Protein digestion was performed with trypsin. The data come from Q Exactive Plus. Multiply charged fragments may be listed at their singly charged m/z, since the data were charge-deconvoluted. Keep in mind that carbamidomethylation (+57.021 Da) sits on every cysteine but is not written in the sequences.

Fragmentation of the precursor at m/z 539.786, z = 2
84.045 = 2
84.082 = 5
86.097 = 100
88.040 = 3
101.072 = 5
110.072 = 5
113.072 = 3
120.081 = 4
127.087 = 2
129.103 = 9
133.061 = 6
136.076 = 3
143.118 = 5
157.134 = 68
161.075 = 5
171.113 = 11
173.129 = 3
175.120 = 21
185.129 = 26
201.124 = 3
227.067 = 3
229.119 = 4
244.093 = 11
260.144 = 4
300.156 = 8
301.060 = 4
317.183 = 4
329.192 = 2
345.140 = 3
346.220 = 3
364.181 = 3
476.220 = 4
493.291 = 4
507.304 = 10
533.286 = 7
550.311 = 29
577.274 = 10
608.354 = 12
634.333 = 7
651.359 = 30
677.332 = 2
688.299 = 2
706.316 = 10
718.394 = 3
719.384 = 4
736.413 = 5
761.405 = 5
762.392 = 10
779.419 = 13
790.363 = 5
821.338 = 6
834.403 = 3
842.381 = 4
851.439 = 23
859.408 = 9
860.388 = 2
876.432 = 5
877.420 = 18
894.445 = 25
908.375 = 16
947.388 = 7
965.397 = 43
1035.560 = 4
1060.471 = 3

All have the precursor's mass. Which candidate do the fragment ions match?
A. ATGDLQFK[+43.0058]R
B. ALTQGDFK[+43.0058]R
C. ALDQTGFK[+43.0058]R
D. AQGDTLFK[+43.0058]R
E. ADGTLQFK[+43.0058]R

Answer: C

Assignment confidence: 90%
Peak identities:
- 175.12: y1
- 346.22: y2
- 493.29: y3
- 550.31: y4
- 651.36: y5
- 779.42: y6
- 894.45: y7
- 185.13: b2
- 300.16: b3
- 329.19: y2-NH3
- 533.29: y4-NH3
- 634.33: y5-NH3
- 761.41: y6-H2O
- 762.39: y6-NH3
- 876.43: y7-H2O
- 877.42: y7-NH3
- 157.13: a2
- 201.12: LD-CO internal
- 229.12: LD internal
- 244.09: DQ internal
- 345.14: DQT internal
- 84.05: imm(Q-NH3)
- 86.10: imm(L/I)
- 88.04: imm(D)
- 101.07: imm(Q)
- 120.08: imm(F)